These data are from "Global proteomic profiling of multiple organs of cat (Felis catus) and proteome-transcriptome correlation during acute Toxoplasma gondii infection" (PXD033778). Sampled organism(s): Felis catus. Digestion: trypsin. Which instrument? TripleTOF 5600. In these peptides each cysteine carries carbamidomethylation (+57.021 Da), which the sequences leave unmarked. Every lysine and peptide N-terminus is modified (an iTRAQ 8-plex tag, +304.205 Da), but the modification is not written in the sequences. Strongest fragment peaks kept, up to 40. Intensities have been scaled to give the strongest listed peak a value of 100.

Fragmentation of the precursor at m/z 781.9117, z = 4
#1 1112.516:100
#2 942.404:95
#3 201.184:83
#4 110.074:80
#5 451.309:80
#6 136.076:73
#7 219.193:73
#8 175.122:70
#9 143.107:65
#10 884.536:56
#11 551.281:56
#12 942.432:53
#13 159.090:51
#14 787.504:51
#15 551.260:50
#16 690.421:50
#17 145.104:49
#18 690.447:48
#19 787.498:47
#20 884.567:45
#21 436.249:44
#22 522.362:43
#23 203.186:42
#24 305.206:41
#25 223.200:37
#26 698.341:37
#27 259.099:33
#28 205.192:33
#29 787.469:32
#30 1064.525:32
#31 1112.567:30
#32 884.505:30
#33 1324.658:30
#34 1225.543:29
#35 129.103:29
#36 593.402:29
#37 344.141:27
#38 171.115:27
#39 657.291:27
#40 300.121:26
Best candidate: MDFEDLGLVVDWEHHLPPPAAK (99%)
Elemental formula: C130[13C]14H218N34[15N]2O39S | Precursor error: -4.4 ppm | Matched intensity: 37% | Bond coverage: 12 of 21 | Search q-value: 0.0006 | Measured neutral mass: 3123.618 Da
Annotation:
#1 1112.516:100 = b7
#2 942.404:95 = n/a
#3 201.184:83 = n/a
#4 110.074:80 = imm H
#5 451.309:80 = n/a
#6 136.076:73 = n/a
#7 219.193:73 = n/a
#8 175.122:70 = n/a
#9 143.107:65 = n/a
#10 884.536:56 = y6
#11 551.281:56 = b2
#12 942.432:53 = b5
#13 159.090:51 = imm W
#14 787.504:51 = n/a
#15 551.260:50 = n/a
#16 690.421:50 = n/a
#17 145.104:49 = n/a
#18 690.447:48 = y4
#19 787.498:47 = y5
#20 884.567:45 = n/a
#21 436.249:44 = b1
#22 522.362:43 = y2
#23 203.186:42 = n/a
#24 305.206:41 = n/a
#25 223.200:37 = n/a
#26 698.341:37 = b3
#27 259.099:33 = n/a
#28 205.192:33 = n/a
#29 787.469:32 = n/a
#30 1064.525:32 = b15 2+
#31 1112.567:30 = n/a
#32 884.505:30 = n/a
#33 1324.658:30 = b9
#34 1225.543:29 = n/a
#35 129.103:29 = n/a
#36 593.402:29 = y3
#37 344.141:27 = n/a
#38 171.115:27 = n/a
#39 657.291:27 = n/a
#40 300.121:26 = n/a